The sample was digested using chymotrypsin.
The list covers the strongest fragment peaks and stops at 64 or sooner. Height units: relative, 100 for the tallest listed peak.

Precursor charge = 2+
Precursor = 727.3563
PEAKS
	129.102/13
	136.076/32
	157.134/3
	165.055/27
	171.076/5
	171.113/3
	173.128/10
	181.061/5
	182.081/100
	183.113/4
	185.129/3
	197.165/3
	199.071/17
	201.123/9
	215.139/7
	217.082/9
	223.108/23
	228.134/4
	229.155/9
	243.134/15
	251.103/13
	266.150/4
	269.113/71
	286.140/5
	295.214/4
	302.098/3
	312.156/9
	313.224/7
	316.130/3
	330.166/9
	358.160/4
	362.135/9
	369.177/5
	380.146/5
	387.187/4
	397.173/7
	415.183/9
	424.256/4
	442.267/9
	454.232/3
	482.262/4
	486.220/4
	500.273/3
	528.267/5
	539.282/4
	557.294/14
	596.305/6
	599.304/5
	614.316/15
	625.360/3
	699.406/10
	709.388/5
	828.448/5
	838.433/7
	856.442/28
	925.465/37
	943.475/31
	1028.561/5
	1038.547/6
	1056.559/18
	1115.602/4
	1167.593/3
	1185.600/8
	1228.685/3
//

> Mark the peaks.
182.081 y1+, 269.113 y2+, 313.224 b3+, 442.267 b4+, 557.294 b5+, 614.316 b6+, 856.442 b8+, 943.475 b9+, 1056.559 b10+, 1185.600 b11+, 251.103 y2-H2O+, 380.146 y3-H2O+, 183.113 b2-NH3+, 295.214 b3-H2O+, 424.256 b4-H2O+, 539.282 b5-H2O+, 596.305 b6-H2O+, 709.388 b7-H2O+, 838.433 b8-H2O+, 925.465 b9-H2O+, 1038.547 b10-H2O+, 1167.593 b11-H2O+, 828.448 a8+, 1028.561 a10+, 157.134 internal AL-CO, 171.113 internal GI, 173.128 internal SL-CO, 185.129 internal AL, 199.071 internal ES-H2O, 201.123 internal SL, 215.139 internal LE-CO, 217.082 internal ES, 243.134 internal LE, 286.140 internal DGI, 302.098 internal EDG, 312.156 internal IES-H2O, 330.166 internal IES, 358.160 internal LED, 387.187 internal GIES, 415.183 internal LEDG, 136.076 immonium Y

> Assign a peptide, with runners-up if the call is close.
KALEDGIESLESY
Probability: 0.99

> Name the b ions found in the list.
b3, b4, b5, b6, b8, b9, b10 and b11.